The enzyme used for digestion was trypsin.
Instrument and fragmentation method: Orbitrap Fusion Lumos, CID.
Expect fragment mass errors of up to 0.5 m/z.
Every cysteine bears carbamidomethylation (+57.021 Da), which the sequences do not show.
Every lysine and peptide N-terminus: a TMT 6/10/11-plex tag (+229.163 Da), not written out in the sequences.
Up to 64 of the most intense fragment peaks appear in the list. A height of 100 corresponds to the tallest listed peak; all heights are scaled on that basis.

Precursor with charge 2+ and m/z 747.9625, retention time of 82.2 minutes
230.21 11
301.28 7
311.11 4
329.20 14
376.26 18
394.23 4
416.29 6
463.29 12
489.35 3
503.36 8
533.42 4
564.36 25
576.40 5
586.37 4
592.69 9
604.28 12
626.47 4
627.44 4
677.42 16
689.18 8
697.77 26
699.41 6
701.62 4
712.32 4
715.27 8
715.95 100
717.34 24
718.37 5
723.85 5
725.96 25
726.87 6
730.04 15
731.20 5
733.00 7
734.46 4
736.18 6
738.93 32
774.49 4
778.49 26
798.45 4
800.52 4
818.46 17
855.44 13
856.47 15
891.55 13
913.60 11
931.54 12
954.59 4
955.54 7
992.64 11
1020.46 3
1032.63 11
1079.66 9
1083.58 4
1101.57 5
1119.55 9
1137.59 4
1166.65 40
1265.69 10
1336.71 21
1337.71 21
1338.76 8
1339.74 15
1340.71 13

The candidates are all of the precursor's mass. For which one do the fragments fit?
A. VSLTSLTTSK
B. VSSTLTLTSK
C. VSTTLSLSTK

Answer: B

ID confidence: firm
Marked peaks: [(1166.65, "y9"), (738.93, "precursor-H2O++"), (778.49, "y5"), (564.36, "y3"), (717.34, "b5"), (376.26, "y1"), (818.46, "b6"), (677.42, "y4"), (329.20, "b1"), (891.55, "y6"), (604.28, "b4"), (463.29, "y2"), (931.54, "b7"), (913.60, "b7-H2O"), (992.64, "y7"), (1032.63, "b8"), (1119.55, "b9"), (1079.66, "y8"), (503.36, "b3"), (301.28, "a1"), (699.41, "b5-H2O"), (416.29, "b2"), (718.37, "b5 isotope"), (576.40, "a4"), (1101.57, "b9-H2O"), (586.37, "b4-H2O"), (800.52, "b6-H2O")]